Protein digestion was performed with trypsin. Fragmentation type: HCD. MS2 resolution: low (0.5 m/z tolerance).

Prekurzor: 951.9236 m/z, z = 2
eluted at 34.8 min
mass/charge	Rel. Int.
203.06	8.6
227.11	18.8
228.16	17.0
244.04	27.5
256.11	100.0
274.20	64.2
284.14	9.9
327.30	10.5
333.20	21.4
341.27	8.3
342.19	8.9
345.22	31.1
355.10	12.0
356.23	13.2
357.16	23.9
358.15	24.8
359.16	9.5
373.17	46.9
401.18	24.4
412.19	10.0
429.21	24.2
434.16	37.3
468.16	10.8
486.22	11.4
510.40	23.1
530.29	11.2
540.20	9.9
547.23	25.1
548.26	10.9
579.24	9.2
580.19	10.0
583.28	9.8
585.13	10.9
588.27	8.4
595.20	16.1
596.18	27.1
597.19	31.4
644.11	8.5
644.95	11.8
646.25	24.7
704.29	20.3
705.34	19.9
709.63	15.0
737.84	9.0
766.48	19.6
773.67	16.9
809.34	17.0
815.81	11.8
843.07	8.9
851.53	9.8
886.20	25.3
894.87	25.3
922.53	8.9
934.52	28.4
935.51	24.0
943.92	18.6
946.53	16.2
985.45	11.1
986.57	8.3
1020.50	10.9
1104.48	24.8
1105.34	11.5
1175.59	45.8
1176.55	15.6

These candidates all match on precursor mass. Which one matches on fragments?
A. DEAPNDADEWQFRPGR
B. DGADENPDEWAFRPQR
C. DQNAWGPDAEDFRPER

C, peptide DQNAWGPDAEDFRPER. How many b and y ions does each candidate match? 3 for A, 3 for B and 10 for C.

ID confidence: confident, 98%
Identified fragments: 227.11 [b2-NH3]; 244.04 [b2]; 358.15 [b3]; 401.18 [y3]; 412.19 [b4-NH3]; 429.21 [b4]; 510.40 [y8(2+)]; 597.19 [b5-H2O]; 644.95 [y11(2+)]; 704.29 [y5]; 737.84 [y12(2+)]